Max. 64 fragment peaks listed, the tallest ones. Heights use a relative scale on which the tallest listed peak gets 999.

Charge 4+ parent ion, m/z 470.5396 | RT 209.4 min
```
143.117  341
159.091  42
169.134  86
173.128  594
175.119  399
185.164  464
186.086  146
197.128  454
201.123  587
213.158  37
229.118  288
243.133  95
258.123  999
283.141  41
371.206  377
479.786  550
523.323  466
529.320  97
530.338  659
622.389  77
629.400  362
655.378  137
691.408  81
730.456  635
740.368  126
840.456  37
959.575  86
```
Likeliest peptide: VPVINVSLVDLTVNLKR
Est. probability: 99%
Modified residues: none
Intensity explained: 66%
Cleavages seen: 8 of 16
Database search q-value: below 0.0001
Source protein: Glyceraldehyde-3-phosphate dehydrogenase (gapA, Q88P44)
Position in protein: 236-252
Taxon: Pseudomonas putida
Fragment matches: 530.338: y4+; 730.456: y6+; 173.128: int SL-CO; 201.123: int SL; 479.786: y8++; 523.323: b5+; 185.164: int VI-CO; 197.128: b2+; 175.119: y1+; 229.118: int DL; 529.320: y9++; 169.134: a2+; 691.408: b7-H2O+; 622.389: b6+; 213.158: int VI

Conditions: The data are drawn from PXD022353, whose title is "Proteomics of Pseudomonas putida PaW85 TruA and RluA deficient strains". Sample: Pseudomonas putida KT2440. The sample: strain: PaW85 (KT2440 isogenic); material: whole cells; genotype: rluA deletion; medium: M9 glucose + casamino acids; time: mid-log phase. enzyme=trypsin. Measured on LTQ Orbitrap XL.